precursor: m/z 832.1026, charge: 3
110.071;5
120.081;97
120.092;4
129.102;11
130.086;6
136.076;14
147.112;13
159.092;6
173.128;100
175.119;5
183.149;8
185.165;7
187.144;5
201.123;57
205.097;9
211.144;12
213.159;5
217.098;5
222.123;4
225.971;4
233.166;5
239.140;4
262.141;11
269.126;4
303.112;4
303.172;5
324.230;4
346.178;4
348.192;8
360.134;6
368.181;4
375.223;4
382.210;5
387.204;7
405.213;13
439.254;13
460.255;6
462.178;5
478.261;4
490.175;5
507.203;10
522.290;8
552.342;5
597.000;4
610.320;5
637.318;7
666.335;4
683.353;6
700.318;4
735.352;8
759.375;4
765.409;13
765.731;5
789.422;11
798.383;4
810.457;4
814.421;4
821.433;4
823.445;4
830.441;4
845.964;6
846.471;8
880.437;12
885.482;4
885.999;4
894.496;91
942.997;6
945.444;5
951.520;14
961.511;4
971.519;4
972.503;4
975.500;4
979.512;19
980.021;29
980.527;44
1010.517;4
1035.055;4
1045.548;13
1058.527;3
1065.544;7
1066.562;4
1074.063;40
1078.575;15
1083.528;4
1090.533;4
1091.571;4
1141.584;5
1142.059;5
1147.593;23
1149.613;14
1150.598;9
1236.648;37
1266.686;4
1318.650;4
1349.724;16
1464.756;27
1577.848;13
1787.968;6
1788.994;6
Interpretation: SLFGMGNPLLDISAVVDKDFLDK [0.99]
Monoisotopic mass: 2493.2825 Da; Mass error: +1.4 ppm; Backbone bonds with an ion: 21 of 22; Cleavage: one end was not made by the enzyme
Annotated peaks:
* 120.081 = imm(F)
* 129.102 = y1-H2O
* 130.086 = y1-NH3
* 147.112 = y1
* 173.128 = a2
* 183.149 = int. PL-CO
* 201.123 = b2
* 205.097 = int. FG
* 211.144 = int. PL
* 262.141 = y2
* 269.126 = int. GNP
* 303.112 = int. MGN
* 324.230 = int. PLL
* 348.192 = b3
* 360.134 = int. GMGN
* 375.223 = y3
* 382.210 = int. GNPL
* 387.204 = b4-H2O
* 405.213 = b4
* 439.254 = int. PLLD
* 522.290 = y4
* 552.342 = int. PLLDI
* 610.320 = y11-NH3(2+)
* 637.318 = y5
* 765.409 = y6
* 789.422 = y14(2+)
* 845.964 = y15(2+)
* 846.471 = y15(2+) isotope
* 880.437 = y7
* 885.482 = y16-H2O(2+)
* 894.496 = y16(2+)
* 942.997 = y17-NH3(2+)
* 951.520 = y17(2+)
* 961.511 = y8-H2O
* 971.519 = y18-NH3(2+)
* 979.512 = y8
* 980.021 = y18(2+)
* 980.527 = y18(2+) isotope
* 1045.548 = y19(2+)
* 1065.544 = y20-NH3(2+)
* 1074.063 = y20(2+)
* 1078.575 = y9
* 1147.593 = y21(2+)
* 1149.613 = y10
* 1236.648 = y11
* 1349.724 = y12
* 1464.756 = y13
* 1577.848 = y14
* 1787.968 = y16

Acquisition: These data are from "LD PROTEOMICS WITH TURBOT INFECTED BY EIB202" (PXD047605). The sample under study is from Scophthalmus maximus. Conditions of this sample: material: liver lipid droplets; time: 48 hours post-injection; treatment: PBS injection (control). enzyme=trypsin. Instrument = Q Exactive HF; fragmentation = HCD.